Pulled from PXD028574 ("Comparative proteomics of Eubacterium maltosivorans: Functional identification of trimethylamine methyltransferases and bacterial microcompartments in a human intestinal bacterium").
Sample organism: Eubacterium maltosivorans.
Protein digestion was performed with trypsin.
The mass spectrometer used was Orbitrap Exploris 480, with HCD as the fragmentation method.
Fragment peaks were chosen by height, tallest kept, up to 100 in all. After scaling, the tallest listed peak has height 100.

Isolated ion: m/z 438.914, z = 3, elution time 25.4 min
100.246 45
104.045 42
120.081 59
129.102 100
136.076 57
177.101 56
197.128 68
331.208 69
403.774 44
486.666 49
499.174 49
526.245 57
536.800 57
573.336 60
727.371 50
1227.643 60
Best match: ELEELKELGVR
Chance of being right: 90%
Also possible: none
Molecular formula: C57H99N15O20
Theoretical neutral mass: 1313.7191 Da
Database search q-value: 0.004
Source protein: Delta-aminolevulinic acid dehydratase (CPZ25_016795, A0A4P9CDF0)
Location: 59-69
Measured neutral mass: 1313.720 Da
Annotation: y(3) = 331.208, y(9)²⁺ = 536.800, y(5) = 573.336